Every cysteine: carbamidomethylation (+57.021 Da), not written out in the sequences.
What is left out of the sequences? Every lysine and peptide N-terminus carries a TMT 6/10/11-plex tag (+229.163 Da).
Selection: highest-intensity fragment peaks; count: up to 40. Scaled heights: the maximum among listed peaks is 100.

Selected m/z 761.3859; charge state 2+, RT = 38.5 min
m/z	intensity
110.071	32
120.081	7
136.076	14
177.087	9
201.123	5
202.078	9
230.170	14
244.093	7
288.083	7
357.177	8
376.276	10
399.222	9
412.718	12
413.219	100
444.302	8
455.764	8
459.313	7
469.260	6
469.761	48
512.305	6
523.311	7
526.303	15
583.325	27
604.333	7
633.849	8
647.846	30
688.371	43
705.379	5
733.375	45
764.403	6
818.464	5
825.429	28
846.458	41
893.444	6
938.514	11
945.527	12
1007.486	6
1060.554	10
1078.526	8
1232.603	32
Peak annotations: y2 at 177.09, b2 at 444.30, b3 at 604.33, b4 at 733.38, b5 at 846.46, b6 at 945.53, b7 at 1060.55, b9 at 1232.60, a4 at 705.38, a5 at 818.46, int DGD at 288.08, whole tag at 230.17
Potential peptides:
1. TICELVDGDISA (0.99)
Monoisotopic mass: 1520.7595 Da
Precursor error: -1.5 ppm
Explained intensity: 29%
Bond coverage: 8 of 11
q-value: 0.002
Protein: Probable transaldolase (fsa, A0A1Z3W122)
Protein positions: 49-60
Precursor neutral mass: 1520.757 Da
Specificity: one end was not made by the enzyme

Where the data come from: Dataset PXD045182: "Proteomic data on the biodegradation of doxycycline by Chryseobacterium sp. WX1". The sample was prepared from Chryseobacterium sp. P567. Sample details: strain: WX1; material: cells; time: 24 h; medium: doxycycline degradation medium. The enzyme used for digestion was trypsin. Acquisition: HCD on Orbitrap Exploris 480.